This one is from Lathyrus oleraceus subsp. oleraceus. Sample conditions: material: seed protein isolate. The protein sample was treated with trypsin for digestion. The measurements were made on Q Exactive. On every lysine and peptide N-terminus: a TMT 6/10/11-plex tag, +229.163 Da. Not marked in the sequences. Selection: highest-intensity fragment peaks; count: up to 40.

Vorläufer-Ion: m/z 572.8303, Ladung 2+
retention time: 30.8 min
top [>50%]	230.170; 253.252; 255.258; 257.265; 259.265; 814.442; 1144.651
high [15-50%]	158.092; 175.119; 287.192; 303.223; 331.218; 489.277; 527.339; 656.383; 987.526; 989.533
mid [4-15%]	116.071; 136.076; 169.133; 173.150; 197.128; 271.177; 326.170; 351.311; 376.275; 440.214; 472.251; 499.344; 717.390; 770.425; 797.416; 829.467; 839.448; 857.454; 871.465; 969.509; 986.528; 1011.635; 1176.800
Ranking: {"TPVENSLR": 0.99}
PTMs: only the fixed ones | Molecular formula: C46[13C]4H86N13[15N]O16 | Mass error: +0.8 ppm | Share of listed intensity explained: 50% | Backbone bonds with an ion: 7 of 7 | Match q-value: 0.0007 | Order not fixed by the main ion series: none
Annotated peaks:
- y1-NH3, 158.092
- y1, 175.119
- tag ion, 230.170
- y2-NH3, 271.177
- a1, 303.223
- internal-PVE, 326.170
- b1, 331.218
- internal-PVEN, 440.214
- y4-NH3, 472.251
- y4, 489.277
- a3, 499.344
- b3, 527.339
- b4, 656.383
- y6, 717.390
- b5, 770.425
- y7-NH3, 797.416
- y7, 814.442
- a6, 829.467
- b6-H2O, 839.448
- b6, 857.454
- precursor, 1144.651